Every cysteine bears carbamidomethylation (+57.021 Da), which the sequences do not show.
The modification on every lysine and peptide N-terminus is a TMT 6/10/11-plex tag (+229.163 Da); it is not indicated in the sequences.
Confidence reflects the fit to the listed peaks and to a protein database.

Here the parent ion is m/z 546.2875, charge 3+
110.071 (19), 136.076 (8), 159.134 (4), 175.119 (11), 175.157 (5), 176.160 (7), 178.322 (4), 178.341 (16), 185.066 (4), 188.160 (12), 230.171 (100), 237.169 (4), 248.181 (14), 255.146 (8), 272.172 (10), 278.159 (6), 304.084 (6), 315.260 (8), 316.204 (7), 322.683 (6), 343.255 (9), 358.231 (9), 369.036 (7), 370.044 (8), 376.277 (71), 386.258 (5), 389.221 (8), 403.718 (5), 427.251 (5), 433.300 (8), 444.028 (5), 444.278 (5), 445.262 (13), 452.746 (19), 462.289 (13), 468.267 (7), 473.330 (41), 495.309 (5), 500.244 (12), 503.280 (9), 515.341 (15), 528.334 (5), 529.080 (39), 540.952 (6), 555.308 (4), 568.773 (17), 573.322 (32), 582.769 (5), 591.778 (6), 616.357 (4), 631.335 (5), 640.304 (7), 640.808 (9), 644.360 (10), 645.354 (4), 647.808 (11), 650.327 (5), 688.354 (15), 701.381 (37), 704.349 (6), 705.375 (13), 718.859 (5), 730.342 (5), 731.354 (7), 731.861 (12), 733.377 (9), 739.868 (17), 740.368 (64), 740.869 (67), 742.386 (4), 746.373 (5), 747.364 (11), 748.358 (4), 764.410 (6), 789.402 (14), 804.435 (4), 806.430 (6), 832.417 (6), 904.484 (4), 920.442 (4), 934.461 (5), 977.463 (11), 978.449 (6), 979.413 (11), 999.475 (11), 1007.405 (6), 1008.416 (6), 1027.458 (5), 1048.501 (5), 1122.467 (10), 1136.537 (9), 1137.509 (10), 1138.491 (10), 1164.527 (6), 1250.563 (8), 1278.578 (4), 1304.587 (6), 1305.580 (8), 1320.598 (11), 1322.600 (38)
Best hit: unassigned
Observed mass: 1635.841 Da

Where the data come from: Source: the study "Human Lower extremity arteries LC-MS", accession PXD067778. Organism: Homo sapiens. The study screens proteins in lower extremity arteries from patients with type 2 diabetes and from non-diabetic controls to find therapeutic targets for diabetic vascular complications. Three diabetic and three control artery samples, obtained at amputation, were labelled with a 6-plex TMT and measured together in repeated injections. The digesting enzyme was trypsin. Instrument: TripleTOF 5600; fragmentation: HCD.